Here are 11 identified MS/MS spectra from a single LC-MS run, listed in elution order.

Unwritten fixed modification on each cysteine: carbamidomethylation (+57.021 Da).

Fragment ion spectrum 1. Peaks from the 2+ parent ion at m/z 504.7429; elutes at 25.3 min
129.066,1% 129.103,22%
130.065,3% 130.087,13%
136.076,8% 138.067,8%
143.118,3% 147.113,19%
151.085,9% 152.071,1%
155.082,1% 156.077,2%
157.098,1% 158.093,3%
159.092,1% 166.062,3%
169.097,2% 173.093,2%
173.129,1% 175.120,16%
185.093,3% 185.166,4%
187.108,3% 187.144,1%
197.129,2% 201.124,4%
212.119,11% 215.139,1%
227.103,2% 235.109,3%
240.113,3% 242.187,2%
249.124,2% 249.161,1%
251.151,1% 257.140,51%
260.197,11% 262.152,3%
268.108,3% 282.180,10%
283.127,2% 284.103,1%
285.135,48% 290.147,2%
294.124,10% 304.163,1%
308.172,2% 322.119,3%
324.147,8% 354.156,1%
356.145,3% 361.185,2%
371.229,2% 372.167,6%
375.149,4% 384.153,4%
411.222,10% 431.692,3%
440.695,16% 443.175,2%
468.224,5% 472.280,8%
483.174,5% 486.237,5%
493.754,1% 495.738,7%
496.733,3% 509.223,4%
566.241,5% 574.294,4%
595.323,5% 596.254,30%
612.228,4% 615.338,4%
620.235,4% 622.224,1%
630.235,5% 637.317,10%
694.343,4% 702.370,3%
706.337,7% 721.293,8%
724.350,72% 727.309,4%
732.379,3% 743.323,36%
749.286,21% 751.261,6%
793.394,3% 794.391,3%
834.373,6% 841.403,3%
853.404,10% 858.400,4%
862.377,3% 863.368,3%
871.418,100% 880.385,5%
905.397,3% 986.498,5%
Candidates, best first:
1. HFSPEELK plus a sodium ion in place of a proton (+21.982 Da), site not determined (confidence 90%)
Explained peaks: y1 (147.113), y2 (260.197), y5 (637.317), y6 (724.350), y7 (871.418), b2 (285.135), b3 (372.167), b6 (749.286), b6²⁺ (375.149), b7 (862.377), b7²⁺ (431.692), y1-H2O (129.103), y1-NH3 (130.087), y2-H2O (242.187), y3-H2O (371.229), y6-H2O (706.337), y7-H2O (853.404), b3-H2O (354.156), a2 (257.140), a6 (721.293), a7 (834.373), precursor-H2O²⁺ (495.738), SP-CO internal (157.098), SP internal (185.093), FS internal (235.109)

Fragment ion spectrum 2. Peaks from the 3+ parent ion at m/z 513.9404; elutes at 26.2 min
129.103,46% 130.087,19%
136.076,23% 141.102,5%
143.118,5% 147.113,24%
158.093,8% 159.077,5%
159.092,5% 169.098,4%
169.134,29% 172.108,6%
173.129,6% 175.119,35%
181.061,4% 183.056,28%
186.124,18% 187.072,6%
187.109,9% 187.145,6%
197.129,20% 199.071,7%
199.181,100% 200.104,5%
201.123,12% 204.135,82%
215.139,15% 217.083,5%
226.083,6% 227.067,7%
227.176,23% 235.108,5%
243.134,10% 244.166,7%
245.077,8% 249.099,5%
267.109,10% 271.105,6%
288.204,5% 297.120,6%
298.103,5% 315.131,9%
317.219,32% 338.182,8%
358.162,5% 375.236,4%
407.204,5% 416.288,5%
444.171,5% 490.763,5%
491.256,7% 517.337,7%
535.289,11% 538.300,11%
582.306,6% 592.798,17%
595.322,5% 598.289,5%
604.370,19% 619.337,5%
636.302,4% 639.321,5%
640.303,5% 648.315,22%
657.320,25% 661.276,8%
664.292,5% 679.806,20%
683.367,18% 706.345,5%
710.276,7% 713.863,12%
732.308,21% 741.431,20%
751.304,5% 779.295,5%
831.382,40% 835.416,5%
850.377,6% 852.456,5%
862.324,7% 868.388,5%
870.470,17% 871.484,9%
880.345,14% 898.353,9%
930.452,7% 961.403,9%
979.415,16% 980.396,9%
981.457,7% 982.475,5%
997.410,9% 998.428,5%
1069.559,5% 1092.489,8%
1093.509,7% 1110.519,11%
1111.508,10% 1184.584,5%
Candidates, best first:
1. LLEN[+0.9840]AQEHSTVIGK (confidence 95%)
Formula: C66H110N18O24
Share of listed intensity explained: 45%
Backbone bonds with an ion: 12 of 13
Explained peaks: y1 (147.113), y2 (204.135), y3 (317.219), y4 (416.288), y5 (517.337), y6 (604.370), y7 (741.431), y8 (870.470), y10 (1069.559), y10²⁺ (535.289), y11 (1184.584), y11²⁺ (592.798), y12²⁺ (657.320), y13²⁺ (713.863), b2 (227.176), y1-H2O (129.103), y1-NH3 (130.087), y2-H2O (186.124), y2-NH3 (187.109), y8-H2O (852.456), y9-H2O²⁺ (490.763), y9-NH3²⁺ (491.256), y12-H2O²⁺ (648.315), a2 (199.181), N[+0.9840]AQ internal (315.131), LEN[+0.9840] internal (358.162), EN[+0.9840]AQ internal (444.171)

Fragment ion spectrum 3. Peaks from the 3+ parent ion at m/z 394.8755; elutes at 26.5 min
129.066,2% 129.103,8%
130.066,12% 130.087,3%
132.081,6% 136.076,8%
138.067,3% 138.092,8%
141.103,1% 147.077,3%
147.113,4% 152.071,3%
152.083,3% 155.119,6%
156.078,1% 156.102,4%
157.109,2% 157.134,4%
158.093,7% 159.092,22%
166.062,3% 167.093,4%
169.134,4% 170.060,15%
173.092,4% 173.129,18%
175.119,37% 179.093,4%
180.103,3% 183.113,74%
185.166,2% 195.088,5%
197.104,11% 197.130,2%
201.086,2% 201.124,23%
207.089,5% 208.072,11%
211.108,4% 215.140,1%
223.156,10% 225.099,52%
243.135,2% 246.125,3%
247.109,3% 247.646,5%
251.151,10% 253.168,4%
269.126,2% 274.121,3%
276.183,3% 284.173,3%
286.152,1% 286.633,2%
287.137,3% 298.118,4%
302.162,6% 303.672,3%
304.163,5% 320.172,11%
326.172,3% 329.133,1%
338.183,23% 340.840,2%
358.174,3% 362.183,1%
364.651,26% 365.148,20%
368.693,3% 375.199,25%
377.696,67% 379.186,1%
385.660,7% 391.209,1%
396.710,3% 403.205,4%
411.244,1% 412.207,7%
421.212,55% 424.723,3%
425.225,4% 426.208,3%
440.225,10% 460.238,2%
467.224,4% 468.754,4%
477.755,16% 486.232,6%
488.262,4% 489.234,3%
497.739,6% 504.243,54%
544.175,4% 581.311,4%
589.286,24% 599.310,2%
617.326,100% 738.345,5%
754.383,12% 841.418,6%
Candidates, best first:
1. EVLSHLQ[+0.9840]AQ[+0.9840]R (confidence 99%)
Formula: C50H83N15O18
Share of listed intensity explained: 57%
Backbone bonds with an ion: 8 of 9
Explained peaks: y1 (175.119), y2 (304.163), y3 (375.199), y4 (504.243), y5 (617.326), y6 (754.383), y6²⁺ (377.696), y7 (841.418), y7²⁺ (421.212), y8²⁺ (477.755), y1-H2O (157.109), y1-NH3 (158.093), y2-H2O (286.152), y2-NH3 (287.137), y3-NH3 (358.174), y4-H2O (486.232), y7-H2O²⁺ (412.207), y8-H2O²⁺ (468.754), b2-H2O (211.108), a2 (201.124), Q[+0.9840]A-CO internal (173.092), SH-CO internal (197.104), Q[+0.9840]A internal (201.086), SH-H2O internal (207.089), LQ[+0.9840]-CO internal (215.140), HL-CO internal (223.156), SH internal (225.099), LQ[+0.9840] internal (243.135), HL internal (251.151), LSH-H2O internal (320.172), LSH internal (338.183), SHLQ[+0.9840] internal (467.224)

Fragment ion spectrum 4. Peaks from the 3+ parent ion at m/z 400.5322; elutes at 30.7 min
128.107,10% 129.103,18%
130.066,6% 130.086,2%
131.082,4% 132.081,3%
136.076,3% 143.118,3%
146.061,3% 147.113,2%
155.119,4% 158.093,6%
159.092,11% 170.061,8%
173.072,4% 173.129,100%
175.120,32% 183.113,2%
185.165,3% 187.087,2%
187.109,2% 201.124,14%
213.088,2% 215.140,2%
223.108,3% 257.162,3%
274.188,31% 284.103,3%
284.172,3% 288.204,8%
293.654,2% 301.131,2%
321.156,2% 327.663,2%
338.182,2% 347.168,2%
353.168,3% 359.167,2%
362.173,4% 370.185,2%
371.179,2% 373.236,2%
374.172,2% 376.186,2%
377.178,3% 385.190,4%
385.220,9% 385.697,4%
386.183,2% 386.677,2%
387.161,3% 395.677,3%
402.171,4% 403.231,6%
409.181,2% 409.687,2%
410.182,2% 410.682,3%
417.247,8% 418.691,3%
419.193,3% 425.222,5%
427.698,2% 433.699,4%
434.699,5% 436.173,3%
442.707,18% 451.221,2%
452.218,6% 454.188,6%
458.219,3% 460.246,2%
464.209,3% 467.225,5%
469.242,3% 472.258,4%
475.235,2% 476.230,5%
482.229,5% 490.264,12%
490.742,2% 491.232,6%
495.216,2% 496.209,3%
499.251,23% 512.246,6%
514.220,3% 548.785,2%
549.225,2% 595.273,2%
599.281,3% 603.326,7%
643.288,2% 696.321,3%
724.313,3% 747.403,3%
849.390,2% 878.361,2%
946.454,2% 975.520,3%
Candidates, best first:
1. TVLDSGISEVR with an aluminium ion in place of three protons (+23.958 Da) (unlocalised) (confidence 90%)
Explained peaks: y1 (175.120), y2 (274.188), y4 (514.220), y7²⁺ (386.183), b2 (201.124), y1-NH3 (158.093), y2-NH3 (257.162), y3-H2O (409.181), y4-H2O (496.209), y7-H2O²⁺ (377.178), y9-H2O²⁺ (491.232), b2-H2O (183.113), a2 (173.129)

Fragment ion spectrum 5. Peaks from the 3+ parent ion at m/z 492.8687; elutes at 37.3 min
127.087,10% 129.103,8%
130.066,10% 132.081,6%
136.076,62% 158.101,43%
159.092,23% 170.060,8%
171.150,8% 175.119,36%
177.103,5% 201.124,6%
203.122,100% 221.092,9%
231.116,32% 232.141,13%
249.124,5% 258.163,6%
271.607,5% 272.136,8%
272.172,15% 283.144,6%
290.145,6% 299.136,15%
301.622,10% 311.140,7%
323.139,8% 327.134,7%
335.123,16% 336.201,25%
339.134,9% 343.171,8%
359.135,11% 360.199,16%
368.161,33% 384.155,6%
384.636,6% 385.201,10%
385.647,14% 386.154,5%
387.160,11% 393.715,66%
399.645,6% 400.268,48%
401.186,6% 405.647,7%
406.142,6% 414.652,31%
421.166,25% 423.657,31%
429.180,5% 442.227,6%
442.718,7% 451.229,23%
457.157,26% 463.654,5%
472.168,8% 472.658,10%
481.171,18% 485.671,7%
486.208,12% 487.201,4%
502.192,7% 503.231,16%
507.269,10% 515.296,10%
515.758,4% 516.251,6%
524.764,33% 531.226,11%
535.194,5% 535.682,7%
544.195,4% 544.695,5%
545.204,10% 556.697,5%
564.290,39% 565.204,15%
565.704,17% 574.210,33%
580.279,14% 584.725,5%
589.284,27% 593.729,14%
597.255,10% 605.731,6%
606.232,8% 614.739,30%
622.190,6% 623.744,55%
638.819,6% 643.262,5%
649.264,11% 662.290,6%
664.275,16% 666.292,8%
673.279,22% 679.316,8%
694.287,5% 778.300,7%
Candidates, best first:
1. MVVWDEDGFQGR with a calcium ion in place of two protons (+37.947 Da) (unlocalised) (confidence 90%)
Explained peaks: y1 (175.119), y2 (232.141), y3 (360.199), y4 (507.269), y5 (564.290), y6 (679.316), y7²⁺ (423.657), y8²⁺ (481.171), y9²⁺ (574.210), y10²⁺ (623.744), y11²⁺ (673.279), b2 (231.116), y3-NH3 (343.171), y6-NH3 (662.290), y7-H2O²⁺ (414.652), y8-H2O²⁺ (472.168), y8-NH3²⁺ (472.658), y9-H2O²⁺ (565.204), y10-H2O²⁺ (614.739), y11-H2O²⁺ (664.275), a2 (203.122), immonium W (159.092), y9-H2O²⁺ iso1 (565.704)

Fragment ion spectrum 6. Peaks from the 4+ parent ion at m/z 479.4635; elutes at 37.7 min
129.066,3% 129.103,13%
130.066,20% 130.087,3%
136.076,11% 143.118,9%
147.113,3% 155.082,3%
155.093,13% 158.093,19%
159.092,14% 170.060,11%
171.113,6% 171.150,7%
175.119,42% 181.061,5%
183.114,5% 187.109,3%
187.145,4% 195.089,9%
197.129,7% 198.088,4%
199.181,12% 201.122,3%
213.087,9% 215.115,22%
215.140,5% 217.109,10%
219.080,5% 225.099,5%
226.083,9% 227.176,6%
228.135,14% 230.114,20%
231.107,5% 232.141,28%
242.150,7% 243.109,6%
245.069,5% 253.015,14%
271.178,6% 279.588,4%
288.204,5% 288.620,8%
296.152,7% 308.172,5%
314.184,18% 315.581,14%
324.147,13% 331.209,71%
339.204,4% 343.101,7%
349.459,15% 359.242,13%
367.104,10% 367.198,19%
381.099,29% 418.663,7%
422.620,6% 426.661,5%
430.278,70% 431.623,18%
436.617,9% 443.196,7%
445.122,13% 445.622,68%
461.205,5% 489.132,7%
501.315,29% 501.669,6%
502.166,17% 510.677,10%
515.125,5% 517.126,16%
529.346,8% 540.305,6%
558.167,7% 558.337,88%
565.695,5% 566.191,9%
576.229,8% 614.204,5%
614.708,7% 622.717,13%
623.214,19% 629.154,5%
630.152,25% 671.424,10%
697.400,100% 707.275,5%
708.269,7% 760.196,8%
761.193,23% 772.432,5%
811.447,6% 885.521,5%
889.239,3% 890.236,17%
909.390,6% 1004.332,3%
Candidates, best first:
1. HWHDMELQNLGAVVGR, carrying an iron(III) ion in place of three protons (+52.911 Da) at an undetermined site (confidence 90%)
Explained peaks: y1 (175.119), y2 (232.141), y3 (331.209), y4 (430.278), y5 (501.315), y6 (558.337), y7 (671.424), b2 (324.147), b3 (461.205), b3²⁺ (231.107), b4 (576.229), b4²⁺ (288.620), b5 (707.275), b6²⁺ (445.122), b8²⁺ (565.695), b9²⁺ (622.717), y1-NH3 (158.093), y2-NH3 (215.115), y3-NH3 (314.184), b3-H2O (443.196), b9-NH3²⁺ (614.204), a2 (296.152), GAV internal (228.135), LGA internal (242.150), immonium W (159.092), b9-NH3²⁺ iso1 (614.708), b9²⁺ iso1 (623.214)

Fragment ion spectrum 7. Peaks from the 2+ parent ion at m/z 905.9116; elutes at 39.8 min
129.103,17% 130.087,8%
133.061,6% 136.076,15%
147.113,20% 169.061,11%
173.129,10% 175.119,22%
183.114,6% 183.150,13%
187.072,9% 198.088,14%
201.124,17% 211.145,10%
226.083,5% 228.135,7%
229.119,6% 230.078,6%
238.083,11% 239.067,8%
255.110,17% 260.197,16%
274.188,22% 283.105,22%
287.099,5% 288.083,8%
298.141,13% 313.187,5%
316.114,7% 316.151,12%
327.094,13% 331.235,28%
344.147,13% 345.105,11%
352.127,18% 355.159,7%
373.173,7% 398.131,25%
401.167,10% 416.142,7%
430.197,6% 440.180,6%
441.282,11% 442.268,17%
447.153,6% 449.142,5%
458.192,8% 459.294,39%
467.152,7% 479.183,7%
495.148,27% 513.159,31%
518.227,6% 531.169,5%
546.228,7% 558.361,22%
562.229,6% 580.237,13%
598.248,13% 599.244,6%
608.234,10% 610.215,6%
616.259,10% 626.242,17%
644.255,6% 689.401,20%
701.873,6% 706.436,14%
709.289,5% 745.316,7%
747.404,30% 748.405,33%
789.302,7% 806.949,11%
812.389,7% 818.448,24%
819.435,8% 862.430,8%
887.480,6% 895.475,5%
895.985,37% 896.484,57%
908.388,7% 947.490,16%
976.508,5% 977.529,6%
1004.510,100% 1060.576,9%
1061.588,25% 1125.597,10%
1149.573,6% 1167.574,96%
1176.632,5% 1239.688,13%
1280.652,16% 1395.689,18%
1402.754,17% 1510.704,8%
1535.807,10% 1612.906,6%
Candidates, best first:
1. EGGGN[+0.9840]N[+0.9840]LYGEEMVQALK (confidence 99%)
Formula: C76H119N19O30S
Share of listed intensity explained: 52%
Backbone bonds with an ion: 14 of 16
Explained peaks: y1 (147.113), y2 (260.197), y3 (331.235), y4 (459.294), y5 (558.361), y6 (689.401), y7 (818.448), y8 (947.490), y9 (1004.510), y10 (1167.574), y11 (1280.652), y12 (1395.689), y13 (1510.704), b2 (187.072), b5 (416.142), b6 (531.169), b7 (644.255), y1-H2O (129.103), y1-NH3 (130.087), y4-H2O (441.282), y4-NH3 (442.268), y10-H2O (1149.573), b2-H2O (169.061), b3-H2O (226.083), b4-H2O (283.105), b5-H2O (398.131), b6-H2O (513.159), b7-H2O (626.242), b8-H2O (789.302), a7 (616.259), N[+0.9840]L-CO internal (201.124), VQ internal (228.135), N[+0.9840]L internal (229.119), GGN[+0.9840] internal (230.078), GGGN[+0.9840] internal (287.099), GN[+0.9840]N[+0.9840] internal (288.083), QAL internal (313.187), GEE internal (316.114), N[+0.9840]N[+0.9840]L internal (344.147), GGN[+0.9840]N[+0.9840] internal (345.105), GN[+0.9840]N[+0.9840]L internal (401.167), GEEM internal (447.153), immonium Y (136.076)

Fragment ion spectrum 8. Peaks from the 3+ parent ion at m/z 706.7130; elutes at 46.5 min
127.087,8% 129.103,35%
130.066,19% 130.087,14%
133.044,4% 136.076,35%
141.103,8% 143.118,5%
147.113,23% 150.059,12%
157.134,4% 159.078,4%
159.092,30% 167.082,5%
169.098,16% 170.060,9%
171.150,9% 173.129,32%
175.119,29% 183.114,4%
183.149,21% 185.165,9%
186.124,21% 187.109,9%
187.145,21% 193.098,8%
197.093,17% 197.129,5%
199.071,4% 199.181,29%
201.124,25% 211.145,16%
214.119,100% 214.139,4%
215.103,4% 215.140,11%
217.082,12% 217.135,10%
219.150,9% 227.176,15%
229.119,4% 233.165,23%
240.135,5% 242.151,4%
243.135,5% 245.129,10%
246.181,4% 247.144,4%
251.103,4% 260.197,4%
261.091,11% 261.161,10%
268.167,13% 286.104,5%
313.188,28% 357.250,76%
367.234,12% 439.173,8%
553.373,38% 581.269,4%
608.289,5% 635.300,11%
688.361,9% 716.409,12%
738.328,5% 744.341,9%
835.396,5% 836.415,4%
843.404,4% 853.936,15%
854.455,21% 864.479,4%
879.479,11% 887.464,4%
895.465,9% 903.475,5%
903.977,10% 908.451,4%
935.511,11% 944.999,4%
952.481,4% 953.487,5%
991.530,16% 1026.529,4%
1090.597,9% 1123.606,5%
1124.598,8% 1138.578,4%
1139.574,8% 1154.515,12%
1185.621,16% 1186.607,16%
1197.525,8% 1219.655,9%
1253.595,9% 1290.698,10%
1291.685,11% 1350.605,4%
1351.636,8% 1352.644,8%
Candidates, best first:
1. VNVVN[+0.9840]STLAEVHWDPVPLK (confidence 90%)
Formula: C97H152N24O29
Share of listed intensity explained: 37%
Backbone bonds with an ion: 11 of 18
Explained peaks: y1 (147.113), y2 (260.197), y3 (357.250), y5 (553.373), y8 (991.530), y9 (1090.597), y10 (1219.655), y11 (1290.698), y15²⁺ (853.936), y16²⁺ (903.475), b2 (214.119), b3 (313.188), y1-H2O (129.103), y1-NH3 (130.087), b2-NH3 (197.093), a2 (186.124), HWD internal (439.173), immonium W (159.092), y16²⁺ iso1 (903.977)

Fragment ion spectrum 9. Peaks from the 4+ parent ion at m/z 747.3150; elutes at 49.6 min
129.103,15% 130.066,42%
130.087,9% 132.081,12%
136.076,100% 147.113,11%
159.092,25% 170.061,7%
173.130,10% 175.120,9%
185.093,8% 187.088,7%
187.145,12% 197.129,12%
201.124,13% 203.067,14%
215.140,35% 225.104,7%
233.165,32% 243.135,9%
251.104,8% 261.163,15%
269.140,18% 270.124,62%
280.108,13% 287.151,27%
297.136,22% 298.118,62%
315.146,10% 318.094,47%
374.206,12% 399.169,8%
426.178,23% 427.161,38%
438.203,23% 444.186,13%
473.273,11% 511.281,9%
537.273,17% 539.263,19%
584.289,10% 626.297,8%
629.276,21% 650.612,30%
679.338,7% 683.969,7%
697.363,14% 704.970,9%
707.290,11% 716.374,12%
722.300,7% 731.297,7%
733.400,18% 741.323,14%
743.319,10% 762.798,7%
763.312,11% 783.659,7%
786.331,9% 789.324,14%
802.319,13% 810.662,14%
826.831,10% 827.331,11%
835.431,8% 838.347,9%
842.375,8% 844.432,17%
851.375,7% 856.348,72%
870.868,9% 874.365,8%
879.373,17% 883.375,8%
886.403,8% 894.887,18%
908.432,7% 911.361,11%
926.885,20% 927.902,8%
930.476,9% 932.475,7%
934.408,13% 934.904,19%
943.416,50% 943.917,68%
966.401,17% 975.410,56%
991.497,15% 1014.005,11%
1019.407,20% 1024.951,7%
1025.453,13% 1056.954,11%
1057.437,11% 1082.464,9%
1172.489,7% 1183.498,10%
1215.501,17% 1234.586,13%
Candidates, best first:
1. QWEISDDYPSLQAMGWFNNEVGSM[+15.9949]K, carrying a calcium ion in place of two protons (+37.947 Da) at an undetermined site (confidence 90%)
Explained peaks: y1 (147.113), y4 (438.203), y5 (537.273), y5²⁺ (269.140), y13²⁺ (762.798), y14²⁺ (826.831), y15²⁺ (883.375), y16²⁺ (926.885), y17²⁺ (975.410), y18²⁺ (1056.954), y21²⁺ (1215.501), b2 (315.146), b3 (444.186), b7 (874.365), y1-H2O (129.103), y1-NH3 (130.087), y4-CH4SO (374.206), y5-CH4SO (473.273), y15-CH4SO²⁺ (851.375), y16-CH4SO²⁺ (894.887), y17-CH4SO²⁺ (943.416), y17-H2O²⁺ (966.401), y18-CH4SO²⁺ (1024.951), y21-CH4SO²⁺ (1183.498), b2-H2O (297.136), b2-NH3 (298.118), b3-H2O (426.178), b3-NH3 (427.161), b4-H2O (539.263), b5-H2O (626.297), b6-H2O (741.323), b7-H2O (856.348), b8-H2O (1019.407), a2 (287.151), SDD internal (318.094), immonium Y (136.076), immonium W (159.092), y14²⁺ iso1 (827.331), y17-CH4SO²⁺ iso1 (943.917), y18-CH4SO²⁺ iso1 (1025.453)

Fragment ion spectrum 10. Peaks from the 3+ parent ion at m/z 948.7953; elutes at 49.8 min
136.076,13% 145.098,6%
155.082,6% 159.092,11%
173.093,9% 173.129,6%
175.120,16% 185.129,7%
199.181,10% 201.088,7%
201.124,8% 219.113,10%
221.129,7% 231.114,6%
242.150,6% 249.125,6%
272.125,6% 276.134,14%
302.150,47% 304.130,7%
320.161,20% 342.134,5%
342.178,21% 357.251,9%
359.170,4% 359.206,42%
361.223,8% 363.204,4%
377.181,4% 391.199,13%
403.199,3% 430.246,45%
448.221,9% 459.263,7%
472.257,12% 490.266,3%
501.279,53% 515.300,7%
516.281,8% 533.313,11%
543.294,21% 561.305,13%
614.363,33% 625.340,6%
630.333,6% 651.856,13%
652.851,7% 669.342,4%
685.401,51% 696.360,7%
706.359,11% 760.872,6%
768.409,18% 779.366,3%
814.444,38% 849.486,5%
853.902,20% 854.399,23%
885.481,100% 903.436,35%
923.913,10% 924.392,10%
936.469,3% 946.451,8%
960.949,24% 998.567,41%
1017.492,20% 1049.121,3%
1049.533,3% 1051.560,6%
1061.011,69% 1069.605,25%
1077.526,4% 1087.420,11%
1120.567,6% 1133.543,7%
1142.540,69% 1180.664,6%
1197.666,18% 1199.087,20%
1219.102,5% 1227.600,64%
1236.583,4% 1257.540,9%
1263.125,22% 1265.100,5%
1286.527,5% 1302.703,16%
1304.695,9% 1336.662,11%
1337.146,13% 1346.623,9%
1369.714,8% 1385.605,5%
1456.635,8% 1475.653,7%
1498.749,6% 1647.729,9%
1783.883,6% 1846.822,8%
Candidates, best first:
1. ATFAGLYSLDVGEEGDQAIAEALAAPSR + a sodium ion in place of a proton (+21.982 Da) (site open) (confidence 90%)
Explained peaks: y1 (175.120), y3 (359.206), y4 (430.246), y5 (501.279), y6 (614.363), y7 (685.401), y8 (814.444), y9 (885.481), y10 (998.567), y11 (1069.605), y12 (1197.666), y14 (1369.714), y15 (1498.749), y17²⁺ (853.902), y18²⁺ (903.436), y19²⁺ (960.949), y20²⁺ (1017.492), y21²⁺ (1061.011), y22²⁺ (1142.540), y23²⁺ (1199.087), y24²⁺ (1227.600), y25²⁺ (1263.125), y26²⁺ (1336.662), b2 (173.093), b3 (320.161), b4 (391.199), b5 (448.221), b6 (561.305), b13 (1346.623), b14 (1475.653), b16 (1647.729), b18 (1846.822), y3-NH3 (342.178), y22-H2O²⁺ (1133.543), b2-H2O (155.082), b3-H2O (302.150), b6-H2O (543.294), b7-H2O (706.359), b11-H2O (1120.567), a2 (145.098), a4 (363.204), a6 (533.313), SL-CO internal (173.129), AI internal (185.129), AE internal (201.088), SL internal (201.124), FA internal (219.113), TF-CO internal (221.129), TF-H2O internal (231.114), AGL internal (242.150), TF internal (249.125), DVG internal (272.125), FAG internal (276.134), TFAG internal (377.181), immonium Y (136.076), y17²⁺ iso1 (854.399)

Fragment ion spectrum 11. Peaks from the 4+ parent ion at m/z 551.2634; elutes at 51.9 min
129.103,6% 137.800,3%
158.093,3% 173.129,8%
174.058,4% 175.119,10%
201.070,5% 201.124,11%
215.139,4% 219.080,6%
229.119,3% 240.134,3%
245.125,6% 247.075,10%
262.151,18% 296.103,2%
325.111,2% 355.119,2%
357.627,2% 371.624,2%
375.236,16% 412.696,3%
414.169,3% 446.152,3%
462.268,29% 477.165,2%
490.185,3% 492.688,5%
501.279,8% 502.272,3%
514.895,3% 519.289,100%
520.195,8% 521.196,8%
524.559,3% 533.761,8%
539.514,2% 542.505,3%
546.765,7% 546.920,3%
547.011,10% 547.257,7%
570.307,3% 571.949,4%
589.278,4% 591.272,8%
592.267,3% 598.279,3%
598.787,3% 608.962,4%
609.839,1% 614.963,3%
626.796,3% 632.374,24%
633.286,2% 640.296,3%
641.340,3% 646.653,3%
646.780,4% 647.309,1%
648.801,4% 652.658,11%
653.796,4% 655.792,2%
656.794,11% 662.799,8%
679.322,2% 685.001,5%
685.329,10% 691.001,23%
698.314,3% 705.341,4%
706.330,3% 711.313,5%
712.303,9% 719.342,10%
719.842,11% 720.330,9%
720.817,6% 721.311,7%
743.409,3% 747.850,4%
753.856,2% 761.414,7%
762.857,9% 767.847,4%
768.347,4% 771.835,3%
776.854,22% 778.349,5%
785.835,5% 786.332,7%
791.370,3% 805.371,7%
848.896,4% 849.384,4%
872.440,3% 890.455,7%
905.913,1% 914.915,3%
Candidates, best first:
1. MDLESQIESLKEELGSLSR and a calcium ion in place of two protons (+37.947 Da), position not fixed by the fragments (confidence 90%)
Explained peaks: y1 (175.119), y2 (262.151), y3 (375.236), y4 (462.268), y5 (519.289), y6 (632.374), y7 (761.414), y8 (890.455), y11²⁺ (609.839), y16³⁺ (614.963), y17³⁺ (652.658), y18³⁺ (691.001), b2 (247.075), b11²⁺ (656.794), b12²⁺ (721.311), b13²⁺ (785.835), y1-NH3 (158.093), y2-NH3 (245.125), y5-H2O (501.279), y7-H2O (743.409), y8-H2O (872.440), b12-H2O²⁺ (712.303), a2 (219.080), precursor-H2O⁴⁺ (546.765), precursor-NH3⁴⁺ (547.011), SL-CO internal (173.129), SL internal (201.124), DL internal (229.119), b13²⁺ iso1 (786.332)

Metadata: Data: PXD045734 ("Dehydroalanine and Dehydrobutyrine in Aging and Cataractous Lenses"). Species of origin: Homo sapiens. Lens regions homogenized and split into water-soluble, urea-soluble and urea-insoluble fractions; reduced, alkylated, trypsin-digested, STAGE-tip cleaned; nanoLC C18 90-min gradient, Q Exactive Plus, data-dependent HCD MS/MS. Proteins were cut into peptides with trypsin. Dissociation method: HCD.